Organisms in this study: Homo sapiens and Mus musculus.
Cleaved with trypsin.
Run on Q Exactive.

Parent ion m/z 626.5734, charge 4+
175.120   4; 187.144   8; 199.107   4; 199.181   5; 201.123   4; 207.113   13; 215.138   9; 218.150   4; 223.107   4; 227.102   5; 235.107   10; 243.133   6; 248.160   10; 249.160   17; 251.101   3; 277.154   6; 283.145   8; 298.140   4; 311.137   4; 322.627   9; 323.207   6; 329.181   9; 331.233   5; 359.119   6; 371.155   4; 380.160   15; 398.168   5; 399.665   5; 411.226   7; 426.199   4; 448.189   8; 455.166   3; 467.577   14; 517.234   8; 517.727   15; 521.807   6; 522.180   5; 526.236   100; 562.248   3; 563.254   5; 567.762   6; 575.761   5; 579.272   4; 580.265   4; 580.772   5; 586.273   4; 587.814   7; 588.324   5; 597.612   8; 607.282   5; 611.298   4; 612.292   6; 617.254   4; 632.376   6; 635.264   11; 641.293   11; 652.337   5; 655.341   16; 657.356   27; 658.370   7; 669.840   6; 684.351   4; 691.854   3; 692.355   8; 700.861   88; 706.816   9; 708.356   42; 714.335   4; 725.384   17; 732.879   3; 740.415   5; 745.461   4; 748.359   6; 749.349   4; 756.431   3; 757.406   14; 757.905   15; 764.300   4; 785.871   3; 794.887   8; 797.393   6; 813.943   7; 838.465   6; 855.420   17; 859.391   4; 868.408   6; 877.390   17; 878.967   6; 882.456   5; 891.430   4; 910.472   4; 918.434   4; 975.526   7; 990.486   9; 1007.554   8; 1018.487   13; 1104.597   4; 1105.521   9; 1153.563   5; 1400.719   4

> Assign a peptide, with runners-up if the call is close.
{"IYGADDIELLPEAQHKAEVYTK": "near certain"}

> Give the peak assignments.
y12 2+: 700.86
a2: 249.16
b8: 877.39
y13 2+ isotope: 757.91
y13 2+: 757.41
y12 3+: 467.58
b6: 635.26
y2: 248.16
internal KAE: 329.18
b9: 990.49
y6-H2O: 692.36
y3: 411.23
y14 2+: 813.94
y10 2+: 587.81
y8: 975.53
internal GADD: 359.12
y7: 838.47
b2: 277.15
b7: 748.36
y21 3+: 797.39
internal PEAQH: 563.25
y11 2+: 652.34
internal PEAQ: 426.20
b6-H2O: 617.25
b13: 1400.72
b8-H2O: 859.39
internal PEA: 298.14
y12-H2O 2+: 691.85

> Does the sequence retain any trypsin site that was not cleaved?
Number missed: 1, directly after K16.

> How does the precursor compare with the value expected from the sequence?
The calculated value is m/z 626.5733, and the resulting error is +0.1 ppm.

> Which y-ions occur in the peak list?
y2, y3, y7, y8, y10, y11, y12, y13, y14 and y21.